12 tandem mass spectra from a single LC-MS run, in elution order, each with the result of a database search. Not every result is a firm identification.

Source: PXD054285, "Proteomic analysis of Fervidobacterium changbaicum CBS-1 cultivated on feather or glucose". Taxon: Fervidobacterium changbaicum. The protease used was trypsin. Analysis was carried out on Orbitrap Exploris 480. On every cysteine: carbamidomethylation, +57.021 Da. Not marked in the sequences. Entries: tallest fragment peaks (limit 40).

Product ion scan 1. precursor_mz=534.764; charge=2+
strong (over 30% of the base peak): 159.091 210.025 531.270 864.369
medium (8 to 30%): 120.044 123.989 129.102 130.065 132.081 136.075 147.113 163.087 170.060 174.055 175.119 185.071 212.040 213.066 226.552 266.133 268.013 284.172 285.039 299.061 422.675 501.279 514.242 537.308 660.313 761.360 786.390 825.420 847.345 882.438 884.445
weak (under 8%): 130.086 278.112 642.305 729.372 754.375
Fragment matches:
147.11 → y1 +K
284.17 → y2 +H
825.42 → y7
882.44 → y8 +G
129.10 → y1-18
130.09 → y1-17
159.09 → imm W
Ranked matches: {"WGANNEIHK": 0.90}
Matched intensity: 14%
Residues the ladder does not order: A3-I7

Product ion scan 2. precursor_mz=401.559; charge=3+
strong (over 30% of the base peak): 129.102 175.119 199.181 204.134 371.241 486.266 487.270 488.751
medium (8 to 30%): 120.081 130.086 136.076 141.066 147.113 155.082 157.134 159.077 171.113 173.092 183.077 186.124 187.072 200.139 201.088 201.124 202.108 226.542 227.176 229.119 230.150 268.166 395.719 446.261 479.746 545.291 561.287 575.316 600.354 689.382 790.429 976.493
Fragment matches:
147.11 → y1 +K
204.13 → y2 +G
446.26 → y4 +LE
561.29 → y5 +D
689.38 → y6 +K
790.43 → y7 +T
395.72 → y7^2
976.49 → y9 +GE
488.75 → y9^2
545.29 → y10^2 +I
227.18 → b2 +II
129.10 → y1-18
130.09 → y1-17
186.12 → y2-18
479.75 → y9-18^2
199.18 → a2
Ranked matches: {"IIGETKDLEGK": 0.50, "LIGETKDIEGK": 0.50}

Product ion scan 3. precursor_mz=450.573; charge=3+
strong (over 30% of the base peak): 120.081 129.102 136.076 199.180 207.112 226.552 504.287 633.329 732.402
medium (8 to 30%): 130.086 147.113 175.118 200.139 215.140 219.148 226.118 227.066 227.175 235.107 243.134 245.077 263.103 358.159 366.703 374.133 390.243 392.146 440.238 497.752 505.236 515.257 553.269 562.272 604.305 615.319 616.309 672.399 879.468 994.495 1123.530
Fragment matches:
147.11 → y1 +K
390.24 → y3 +SR
504.29 → y4 +N
633.33 → y5 +E
732.40 → y6 +V
366.70 → y6^2
879.47 → y7 +F
440.24 → y7^2
994.50 → y8 +D
497.75 → y8^2
1123.53 → y9 +E
562.27 → y9^2
227.18 → b2 +II
129.10 → y1-18
130.09 → y1-17
615.32 → y5-18
616.31 → y5-17
553.27 → y9-18^2
199.18 → a2
215.14 → internal IE-28
227.07 → internal ED-18
235.11 → internal DF-28
243.13 → internal IE
245.08 → internal ED
263.10 → internal DF
358.16 → internal IED
374.13 → internal EDF-18
392.15 → internal EDF
120.08 → imm F
Ranked matches: {"IIEDFVENSRK": 0.99}
Matched intensity: 74%
Residues the ladder does not order: S9-R10

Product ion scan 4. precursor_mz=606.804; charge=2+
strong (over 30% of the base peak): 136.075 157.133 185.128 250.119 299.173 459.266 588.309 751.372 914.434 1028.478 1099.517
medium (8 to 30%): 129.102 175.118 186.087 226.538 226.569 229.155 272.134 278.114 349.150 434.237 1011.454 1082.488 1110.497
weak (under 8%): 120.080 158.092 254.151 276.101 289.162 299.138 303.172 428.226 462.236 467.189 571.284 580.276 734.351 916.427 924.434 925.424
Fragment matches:
175.12 → y1 +R
289.16 → y2 +N
459.27 → y4 +GI
588.31 → y5 +E
751.37 → y6 +Y
914.43 → y7 +Y
1028.48 → y8 +N
1099.52 → y9 +A
185.13 → b2 +IA
299.17 → b3 +N
462.24 → b4 +Y
158.09 → y1-17
272.13 → y2-17
571.28 → y5-17
734.35 → y6-17
1011.45 → y8-17
1082.49 → y9-17
157.13 → a2
434.24 → a4
186.09 → internal AN
250.12 → internal NY-28
278.11 → internal NY
349.15 → internal ANY
136.08 → imm Y
Ranked matches: {"IANYYEGINR": 0.99}
Matched intensity: 83%
Residues the ladder does not order: G7-I8

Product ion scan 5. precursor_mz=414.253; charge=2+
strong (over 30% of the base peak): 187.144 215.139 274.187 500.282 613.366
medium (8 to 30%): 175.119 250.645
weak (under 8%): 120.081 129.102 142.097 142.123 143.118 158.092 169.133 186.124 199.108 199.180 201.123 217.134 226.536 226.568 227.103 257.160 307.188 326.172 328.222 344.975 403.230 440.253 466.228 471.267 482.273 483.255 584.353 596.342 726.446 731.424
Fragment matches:
175.12 → y1 +R
274.19 → y2 +V
403.23 → y3 +E
500.28 → y4 +P
250.65 → y4^2
613.37 → y5 +I
307.19 → y5^2
726.45 → y6 +L
215.14 → b2 +TL
328.22 → b3 +I
158.09 → y1-17
257.16 → y2-17
482.27 → y4-18
483.26 → y4-17
596.34 → y5-17
187.14 → a2
199.11 → internal PE-28
227.10 → internal PE
326.17 → internal PEV
Ranked matches: {"TLIPEVR": 0.99}
Matched intensity: 92%
Residues the ladder does not order: none

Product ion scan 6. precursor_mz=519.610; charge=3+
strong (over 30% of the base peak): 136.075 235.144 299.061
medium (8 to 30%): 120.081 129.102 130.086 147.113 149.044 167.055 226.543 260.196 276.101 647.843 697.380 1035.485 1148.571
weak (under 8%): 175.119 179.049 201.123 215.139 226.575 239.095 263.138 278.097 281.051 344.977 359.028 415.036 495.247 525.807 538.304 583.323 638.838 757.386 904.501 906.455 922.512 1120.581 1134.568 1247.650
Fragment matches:
147.11 → y1 +K
260.20 → y2 +L
538.30 → y4 +MF
922.51 → y7 +IRD
525.81 → y8^2 +K
583.32 → y9^2 +D
647.84 → y10^2 +E
697.38 → y11^2 +V
263.14 → b2 +YV
129.10 → y1-18
130.09 → y1-17
638.84 → y10-18^2
235.14 → a2
120.08 → imm F
136.08 → imm Y
Ranked matches: {"YVEDKIRDMFLK": 0.99}
Matched intensity: 61%
Residues the ladder does not order: I6-D8, M9-F10

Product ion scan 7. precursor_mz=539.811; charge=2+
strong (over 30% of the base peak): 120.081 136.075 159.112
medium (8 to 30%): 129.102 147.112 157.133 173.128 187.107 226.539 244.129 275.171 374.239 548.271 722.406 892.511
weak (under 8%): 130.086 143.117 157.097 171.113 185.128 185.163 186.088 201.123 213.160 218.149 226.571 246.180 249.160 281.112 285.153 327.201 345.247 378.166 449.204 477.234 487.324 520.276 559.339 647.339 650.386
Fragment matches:
147.11 → y1 +K
246.18 → y2 +V
345.25 → y3 +V
559.34 → y5 +DV
722.41 → y6 +Y
892.51 → y8 +GL
187.11 → b2 +SV
244.13 → b3 +G
520.28 → b5 +LY
129.10 → y1-18
130.09 → y1-17
159.11 → a2
143.12 → internal GL-28
157.10 → internal VG
171.11 → internal GL
378.17 → internal YDV
449.20 → internal GLYD
477.23 → internal YDVV
136.08 → imm Y
Ranked matches: {"SVGLYDVVVK": 0.99}
Matched intensity: 62%
Residues the ladder does not order: S1-V2, D6-V7

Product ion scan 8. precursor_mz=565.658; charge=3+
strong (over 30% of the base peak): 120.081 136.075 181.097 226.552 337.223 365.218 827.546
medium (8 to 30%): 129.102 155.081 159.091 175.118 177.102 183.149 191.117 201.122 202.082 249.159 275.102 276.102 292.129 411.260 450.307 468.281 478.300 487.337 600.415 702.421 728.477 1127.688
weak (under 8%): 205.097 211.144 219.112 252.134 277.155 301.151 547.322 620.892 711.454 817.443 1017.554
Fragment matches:
175.12 → y1 +R
487.34 → y4 +AIK
600.42 → y5 +L
728.48 → y6 +Q
827.55 → y7 +V
1127.69 → y10 +SNV
620.89 → y11^2 +I
702.42 → y12^2 +Y
292.13 → b2 +YQ
711.45 → y6-17
275.10 → b2-17
301.15 → internal SNV
136.08 → imm Y
Ranked matches: {"YQYISNVVQLAIKR": 0.99}
Matched intensity: 40%
Residues the ladder does not order: Y1-Q2, S5-V7, A11-K13

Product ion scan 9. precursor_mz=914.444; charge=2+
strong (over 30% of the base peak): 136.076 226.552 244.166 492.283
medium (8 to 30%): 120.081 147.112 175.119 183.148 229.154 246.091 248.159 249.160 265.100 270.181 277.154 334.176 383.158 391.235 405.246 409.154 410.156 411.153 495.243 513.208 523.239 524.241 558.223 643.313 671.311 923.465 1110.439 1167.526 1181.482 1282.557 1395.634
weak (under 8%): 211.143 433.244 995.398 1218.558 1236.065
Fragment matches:
147.11 → y1 +K
248.16 → y2 +T
492.28 → y4 +PF
923.47 → y8
1167.53 → y10 +DE
1282.56 → y11 +D
1395.63 → y12 +I
270.18 → b3 +VGI
433.24 → b4 +Y
1218.56 → y11-64
405.25 → a4
334.18 → internal GIY
120.08 → imm F
136.08 → imm Y
Ranked matches: {"VGIYIDDEGNM[Oxidation]IPFTK": 0.99}
Matched intensity: 36%
Residues the ladder does not order: V1-I3, D7-E8, G9-I12, P13-F14

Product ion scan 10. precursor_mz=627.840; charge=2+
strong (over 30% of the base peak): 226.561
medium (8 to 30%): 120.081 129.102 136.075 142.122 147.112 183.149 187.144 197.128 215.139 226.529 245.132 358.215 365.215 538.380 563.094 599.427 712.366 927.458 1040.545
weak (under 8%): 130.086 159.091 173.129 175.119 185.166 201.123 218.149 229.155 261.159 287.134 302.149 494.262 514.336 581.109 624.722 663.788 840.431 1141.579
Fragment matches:
147.11 → y1 +K
218.15 → y2 +A
365.22 → y3 +F
494.26 → y4 +E
712.37 → y6 +AF
840.43 → y7 +Q
927.46 → y8 +S
1040.55 → y9 +L
1141.58 → y10 +T
215.14 → b2 +LT
129.10 → y1-18
130.09 → y1-17
201.12 → y2-17
197.13 → b2-18
187.14 → a2
287.13 → internal SQA
120.08 → imm F
Ranked matches: {"LTLSQAFEFAK": 0.99}
Matched intensity: 43%
Residues the ladder does not order: A6-F7

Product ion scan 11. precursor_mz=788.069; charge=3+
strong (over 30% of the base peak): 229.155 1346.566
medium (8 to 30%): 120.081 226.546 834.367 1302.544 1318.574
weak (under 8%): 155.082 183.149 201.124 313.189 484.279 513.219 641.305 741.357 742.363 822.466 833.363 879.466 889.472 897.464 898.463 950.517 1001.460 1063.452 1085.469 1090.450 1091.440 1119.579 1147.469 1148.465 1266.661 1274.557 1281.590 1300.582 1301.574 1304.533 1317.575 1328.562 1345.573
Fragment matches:
822.47 → y7
879.47 → y8 +G
950.52 → y9 +A
1085.47 → b9
742.36 → b13^2
1281.59 → b11-18
641.31 → b11-18^2
120.08 → imm F
Ranked matches: {"LQGHPM[Oxidation]FEEITIAGPGFINFK": 0.60}

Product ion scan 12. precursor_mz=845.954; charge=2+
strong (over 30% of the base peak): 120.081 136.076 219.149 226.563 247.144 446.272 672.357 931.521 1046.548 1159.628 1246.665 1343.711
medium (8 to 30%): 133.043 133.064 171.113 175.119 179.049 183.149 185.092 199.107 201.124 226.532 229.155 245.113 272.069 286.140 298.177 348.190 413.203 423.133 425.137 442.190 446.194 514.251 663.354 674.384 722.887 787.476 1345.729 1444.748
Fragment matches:
175.12 → y1 +R
446.27 → y4 +GIT
674.38 → y6 +LD
787.48 → y7 +I
931.52 → y9 +SG
1046.55 → y10 +D
1159.63 → y11 +L
1246.67 → y12 +S
1343.71 → y13 +P
672.36 → y13^2
1444.75 → y14 +T
722.89 → y14^2
247.14 → b2 +FV
348.19 → b3 +T
663.35 → y13-18^2
219.15 → a2
171.11 → internal GI
185.09 → internal PS
199.11 → internal TP
201.12 → internal VT
286.14 → internal TPS
298.18 → internal VTP
413.20 → internal PSLD
120.08 → imm F
Ranked matches: {"FVTPSLDSGILDGITR": 0.99}
Matched intensity: 70%
Residues the ladder does not order: F1-V2, S8-G9, L11-D12, G13-T15